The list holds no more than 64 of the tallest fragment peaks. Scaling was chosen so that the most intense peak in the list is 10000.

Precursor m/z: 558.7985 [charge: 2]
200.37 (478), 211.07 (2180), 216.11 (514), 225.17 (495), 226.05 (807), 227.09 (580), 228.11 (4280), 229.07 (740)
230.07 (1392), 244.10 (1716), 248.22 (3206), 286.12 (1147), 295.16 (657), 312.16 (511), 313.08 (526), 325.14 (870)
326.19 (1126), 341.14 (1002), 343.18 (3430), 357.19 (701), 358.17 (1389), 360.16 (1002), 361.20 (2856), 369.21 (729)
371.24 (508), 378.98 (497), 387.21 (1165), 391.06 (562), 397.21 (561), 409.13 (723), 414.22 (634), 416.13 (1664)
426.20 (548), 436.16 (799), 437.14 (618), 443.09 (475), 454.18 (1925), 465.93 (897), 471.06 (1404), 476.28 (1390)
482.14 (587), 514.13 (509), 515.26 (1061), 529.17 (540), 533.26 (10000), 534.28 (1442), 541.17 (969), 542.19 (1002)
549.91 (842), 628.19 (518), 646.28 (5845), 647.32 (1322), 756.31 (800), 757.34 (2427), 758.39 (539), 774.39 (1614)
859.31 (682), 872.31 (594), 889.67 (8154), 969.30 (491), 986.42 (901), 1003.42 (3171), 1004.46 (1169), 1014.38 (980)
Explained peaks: 248.22 is y2 | 361.20 is y3 | 476.28 is y4 | 533.26 is y5 | 646.28 is y6 | 774.39 is y7 | 889.67 is y8 | 1003.42 is y9 | 228.11 is b2 | 343.18 is b3 | 471.06 is b4 | 756.31 is b7 | 230.07 is y2-H2O | 515.26 is y5-H2O | 757.34 is y7-NH3 | 986.42 is y9-NH3 | 211.07 is b2-NH3 | 325.14 is b3-H2O | 326.19 is b3-NH3 | 454.18 is b4-NH3 | 443.09 is a4 | 549.91 is prec-H2O++ | 534.28 is y5 13C | 647.32 is y6 13C | 758.39 is y7-NH3 13C | 1004.46 is y9 13C
Interpretation: LNDQIGDLTK (very high)
Mods: none
Calculated mass: 1115.5823 Da

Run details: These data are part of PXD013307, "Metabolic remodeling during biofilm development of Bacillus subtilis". Sample source (organism): Bacillus subtilis subsp. subtilis NCIB 3610 = ATCC 6051 = DSM 10. Sample conditions: strain: NCIB 3610; material: pellicle biofilm cells; time: 32 h. Peptides were produced with trypsin as the protease. Fragmentation was done with HCD. Fragment tolerance: 0.5 m/z.